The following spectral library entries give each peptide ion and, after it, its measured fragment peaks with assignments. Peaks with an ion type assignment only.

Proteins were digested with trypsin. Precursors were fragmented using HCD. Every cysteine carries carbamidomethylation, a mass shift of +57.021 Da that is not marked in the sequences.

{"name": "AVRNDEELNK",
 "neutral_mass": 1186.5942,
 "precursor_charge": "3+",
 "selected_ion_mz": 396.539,
 "mzs": [129.102, 130.086, 143.118, 147.113, 171.113, 228.134, 243.146, 244.129, 261.156, 278.645, 327.213, 343.168, 357.214, 374.240, 386.179, 413.262, 441.257, 500.247, 500.741, 503.282, 509.251, 515.220, 538.274, 539.260, 549.780, 550.276, 556.284, 558.787, 632.324, 657.336, 668.298, 685.325, 814.372],
 "intensities": [999, 248, 906, 463, 207, 68, 70, 251, 579, 124, 98, 45, 52, 432, 424, 56, 156, 201, 118, 441, 626, 152, 46, 120, 120, 132, 601, 339, 87, 62, 62, 320, 175],
 "ion": ["y1-H2O", "y1-NH3", "a2", "y1", "b2", "int LN", "y2-H2O", "y2-NH3", "y2", "b5++", "b3", "b6++", "y3-NH3", "y3", "int RND", "a4", "b4", "y8-H2O++", "y8-NH3++", "y4", "y8++", "int RNDE", "b5-H2O", "b5-NH3", "y9-H2O++", "y9-NH3++", "b5", "y9++", "y5", "a6", "b6-NH3", "b6", "b7"]}
Chance of being right: 99%

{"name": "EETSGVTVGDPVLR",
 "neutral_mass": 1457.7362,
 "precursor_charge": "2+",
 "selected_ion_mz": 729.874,
 "mzs": [129.102, 157.097, 173.128, 175.118, 201.123, 231.099, 241.081, 259.093, 342.130, 360.142, 484.323, 486.181, 585.254, 656.373, 686.294, 755.444, 856.487, 955.555, 1012.576, 1099.616, 1200.643],
 "intensities": [45, 57, 46, 225, 50, 115, 65, 158, 140, 43, 952, 59, 49, 521, 52, 275, 999, 151, 237, 197, 161],
 "ion": ["int GV-CO", "int GV", "int VT-CO", "y1", "int VT", "a2", "b2-H2O", "b2", "b3-H2O", "b3", "y4", "b5-H2O", "b6-H2O", "y6", "b7-H2O", "y7", "y8", "y9", "y10", "y11", "y12"]}
Chance of being right: 99%

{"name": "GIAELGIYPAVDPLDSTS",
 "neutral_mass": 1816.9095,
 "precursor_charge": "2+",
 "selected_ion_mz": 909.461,
 "mzs": [136.075, 143.118, 171.113, 189.086, 207.098, 242.151, 326.171, 371.191, 383.190, 441.198, 484.277, 513.304, 541.302, 601.279, 619.289, 626.389, 636.371, 654.380, 734.321, 799.430, 817.439, 1001.472, 1164.536],
 "intensities": [190, 157, 203, 423, 368, 155, 927, 604, 598, 617, 142, 174, 649, 155, 999, 305, 484, 485, 375, 170, 399, 940, 634],
 "ion": ["immonium Y", "a2", "b2", "y2-H2O", "y2", "b3", "int DPL", "b4", "int PAVD", "int DPLD", "b5", "a6", "b6", "y6-H2O", "y6", "a7", "b7-H2O", "b7", "y7", "b8-H2O", "b8", "y10", "y11"]}
Chance of being right: 99%